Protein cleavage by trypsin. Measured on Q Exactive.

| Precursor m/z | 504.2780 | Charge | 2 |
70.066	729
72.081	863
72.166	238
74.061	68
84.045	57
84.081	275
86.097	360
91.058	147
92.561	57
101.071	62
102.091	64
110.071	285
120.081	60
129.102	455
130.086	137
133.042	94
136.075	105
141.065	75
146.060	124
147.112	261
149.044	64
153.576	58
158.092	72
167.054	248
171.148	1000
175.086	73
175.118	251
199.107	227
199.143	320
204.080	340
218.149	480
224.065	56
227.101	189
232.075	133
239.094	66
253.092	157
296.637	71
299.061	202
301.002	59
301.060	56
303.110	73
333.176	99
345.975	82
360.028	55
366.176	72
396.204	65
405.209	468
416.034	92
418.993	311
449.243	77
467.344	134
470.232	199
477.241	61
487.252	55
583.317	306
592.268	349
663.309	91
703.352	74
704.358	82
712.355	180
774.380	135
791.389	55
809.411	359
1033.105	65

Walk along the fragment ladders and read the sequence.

The precursor's neutral mass is 1006.541 Da, given m/z 504.2780 and charge 2+.

Beginning at water plus a proton (19.018), read the y ions from the C-terminus:
y1 147.112: +128.094 = K
y2 218.149: +71.037 = A
y3 333.176: +115.027 = D
y4 470.232: +137.056 = H
y5 583.317: +113.085 = L/I
y6 712.355: +129.038 = E
y7 809.411: +97.056 = P
From the last y ion up to MH+: 198.14 = a gap consistent with V + V

These steps get as far as [gap 198.14]PELHDAK, leaving the gaps open. I and L are not distinguished.

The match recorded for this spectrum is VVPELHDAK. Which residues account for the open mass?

Gap 198.14 -> VV (198.137)
Peptide mass: 1006.545 Da (calculated).

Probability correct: 99%
Peak assignments:
mz,ion
70.066,imm. P
72.081,imm. V
84.045,imm. E-18
84.081,imm. K-17
86.097,imm. L/I
110.071,imm. H
129.102,y1-18
130.086,y1-17
147.112,y1
171.148,a2
199.107,internal-PE-28
199.143,b2
218.149,y2
227.101,internal-PE
253.092,internal-HD
333.176,y3
366.176,internal-LHD
396.204,y7-18^2+
405.209,y7^2+
470.232,y4
477.241,internal-PELH
583.317,y5
592.268,internal-PELHD
663.309,internal-PELHDA
712.355,y6
809.411,y7